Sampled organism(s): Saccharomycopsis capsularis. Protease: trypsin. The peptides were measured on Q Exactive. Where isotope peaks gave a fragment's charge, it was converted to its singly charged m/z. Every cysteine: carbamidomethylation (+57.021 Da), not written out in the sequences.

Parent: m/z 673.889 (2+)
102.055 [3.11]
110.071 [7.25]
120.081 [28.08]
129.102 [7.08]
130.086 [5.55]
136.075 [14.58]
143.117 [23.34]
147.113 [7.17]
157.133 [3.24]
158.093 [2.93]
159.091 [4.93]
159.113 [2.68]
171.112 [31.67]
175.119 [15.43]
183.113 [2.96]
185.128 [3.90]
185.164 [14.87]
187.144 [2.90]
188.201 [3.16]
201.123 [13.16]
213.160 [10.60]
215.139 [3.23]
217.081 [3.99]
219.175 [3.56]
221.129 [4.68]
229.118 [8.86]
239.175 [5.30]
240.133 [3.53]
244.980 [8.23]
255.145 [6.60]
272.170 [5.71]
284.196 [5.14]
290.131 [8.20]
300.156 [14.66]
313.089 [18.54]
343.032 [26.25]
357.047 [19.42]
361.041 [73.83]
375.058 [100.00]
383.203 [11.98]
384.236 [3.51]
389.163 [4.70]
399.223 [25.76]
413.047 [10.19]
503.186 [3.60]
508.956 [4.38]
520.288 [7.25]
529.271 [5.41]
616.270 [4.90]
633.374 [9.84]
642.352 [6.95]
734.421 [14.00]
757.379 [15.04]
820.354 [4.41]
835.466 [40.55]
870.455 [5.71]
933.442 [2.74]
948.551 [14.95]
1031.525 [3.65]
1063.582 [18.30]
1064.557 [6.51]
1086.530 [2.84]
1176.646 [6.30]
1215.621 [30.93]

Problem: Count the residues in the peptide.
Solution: It contains 12 residues.

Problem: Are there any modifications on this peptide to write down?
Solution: Modifications to report: none.

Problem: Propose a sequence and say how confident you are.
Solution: VALDITTLTIMR
Estimated probability: 99%

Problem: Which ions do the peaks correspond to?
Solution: y7 at 835.466, b2 at 171.112, b4 at 399.223, a2 at 143.117, y9 at 1063.582, y1 at 175.119, y8 at 948.551, internal ALD at 300.156, y6 at 734.421, y5 at 633.374, y4 at 520.288, b3 at 284.196, y1-NH3 at 158.093